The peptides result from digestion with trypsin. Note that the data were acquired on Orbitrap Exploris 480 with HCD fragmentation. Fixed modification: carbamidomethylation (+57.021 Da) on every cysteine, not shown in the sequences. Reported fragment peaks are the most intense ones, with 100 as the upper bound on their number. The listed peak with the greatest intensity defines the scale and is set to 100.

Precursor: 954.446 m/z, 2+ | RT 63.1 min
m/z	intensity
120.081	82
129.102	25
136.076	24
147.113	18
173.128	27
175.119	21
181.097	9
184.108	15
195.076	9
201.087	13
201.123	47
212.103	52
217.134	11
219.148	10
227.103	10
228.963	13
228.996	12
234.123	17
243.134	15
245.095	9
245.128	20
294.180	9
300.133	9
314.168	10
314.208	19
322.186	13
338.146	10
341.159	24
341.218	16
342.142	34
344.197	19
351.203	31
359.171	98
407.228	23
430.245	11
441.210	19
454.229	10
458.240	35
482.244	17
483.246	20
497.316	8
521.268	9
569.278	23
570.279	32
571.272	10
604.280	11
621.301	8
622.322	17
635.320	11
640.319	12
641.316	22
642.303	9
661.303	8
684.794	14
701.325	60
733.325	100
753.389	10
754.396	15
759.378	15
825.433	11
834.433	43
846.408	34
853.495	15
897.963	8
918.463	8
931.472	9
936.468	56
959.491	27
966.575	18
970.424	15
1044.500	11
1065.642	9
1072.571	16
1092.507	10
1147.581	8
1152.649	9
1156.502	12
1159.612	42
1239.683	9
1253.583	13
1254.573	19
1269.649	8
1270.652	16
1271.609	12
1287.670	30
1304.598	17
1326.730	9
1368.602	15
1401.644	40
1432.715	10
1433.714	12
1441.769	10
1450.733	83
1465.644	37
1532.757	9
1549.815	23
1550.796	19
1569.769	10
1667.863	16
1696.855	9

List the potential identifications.
- SLIEPPDWSTM(ox)SPEFR	firm

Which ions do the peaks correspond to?
immonium F = 120.081 | a2 = 173.128 | y1 = 175.119 | b2 = 201.123 | b3 = 314.208 | y2 = 322.186 | y5 = 635.320 | y11^2 = 684.794 | y12-CH4SO^2 = 701.325 | y12^2 = 733.325 | y8 = 970.424 | y9-CH4SO = 1092.507 | y9 = 1156.502 | y11-CH4SO = 1304.598 | y11 = 1368.602 | y12-CH4SO = 1401.644 | y12 = 1465.644

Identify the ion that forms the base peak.
The peak at m/z 733.325 is assigned to y12^2, which represents the last 12 residues (PPDWSTMSPEFR), charge 2+.